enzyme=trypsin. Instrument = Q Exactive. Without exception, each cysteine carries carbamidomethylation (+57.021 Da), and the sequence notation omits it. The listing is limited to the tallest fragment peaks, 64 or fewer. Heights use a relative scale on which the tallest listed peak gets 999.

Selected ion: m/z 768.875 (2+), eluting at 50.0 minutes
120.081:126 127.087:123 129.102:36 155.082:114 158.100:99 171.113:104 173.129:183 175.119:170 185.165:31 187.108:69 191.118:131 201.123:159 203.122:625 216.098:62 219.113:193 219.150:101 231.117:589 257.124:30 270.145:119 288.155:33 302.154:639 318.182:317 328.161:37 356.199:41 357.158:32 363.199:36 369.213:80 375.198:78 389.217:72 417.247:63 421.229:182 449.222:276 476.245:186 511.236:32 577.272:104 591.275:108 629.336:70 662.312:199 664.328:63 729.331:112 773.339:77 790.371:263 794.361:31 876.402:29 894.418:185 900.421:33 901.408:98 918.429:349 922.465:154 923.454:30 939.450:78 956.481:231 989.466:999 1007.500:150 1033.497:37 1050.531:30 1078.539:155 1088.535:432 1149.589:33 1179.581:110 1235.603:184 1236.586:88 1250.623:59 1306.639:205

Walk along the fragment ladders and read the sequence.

The precursor m/z of 768.875 at charge 2+ translates to a neutral mass of 1535.735 Da.

The y series is read from the C-terminus and starts from water plus a proton (19.018):
y1 175.119: +156.101 = R
y3 375.198: +200.079 = perhaps A + E (order unknown)
y4 476.245: +101.047 = T
y5 591.275: +115.030 = D
y6 662.312: +71.037 = A
y7 790.371: +128.059 = Q
y8 918.429: +128.058 = Q
y9 989.466: +71.037 = A
y10 1088.535: +99.069 = V
y11 1235.603: +147.068 = F
y12 1306.639: +71.036 = A
What is left from the last y ion to MH+: 230.10 = perhaps E + T, or M + V (order unknown)

b ladder (N-terminus first), start = proton (1.007):
b2 231.117: +230.110 = perhaps E + T, or M + V (order unknown)
b3 302.154: +71.037 = A
b4 449.222: +147.068 = F

Putting the steps together: <gap 230.110>AFVAQQADT<gap 200.079>R. This is not a full sequence.

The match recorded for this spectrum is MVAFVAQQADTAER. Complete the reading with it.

- MV: calculated 230.109, observed 230.110
- AE: calculated 200.080, observed 200.079
Peptide mass: 1535.740 Da (calculated).

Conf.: 99%
Peak identities:
y9: 989.47
b3: 302.15
a2: 203.12
b2: 231.12
y10: 1088.54
y8: 918.43
int VAF: 318.18
b4: 449.22
y7: 790.37
y12: 1306.64
y6: 662.31
int AF: 219.11
y4: 476.25
y11: 1235.60
a4: 421.23
y1: 175.12
int AF-CO: 191.12
immonium F: 120.08
y5: 591.28
int VA: 171.11
y8-NH3: 901.41
y3: 375.20
y7-NH3: 773.34
int AFVA: 389.22
int VAFV: 417.25
int AQQ: 328.16
y8-H2O: 900.42
int QQ: 257.12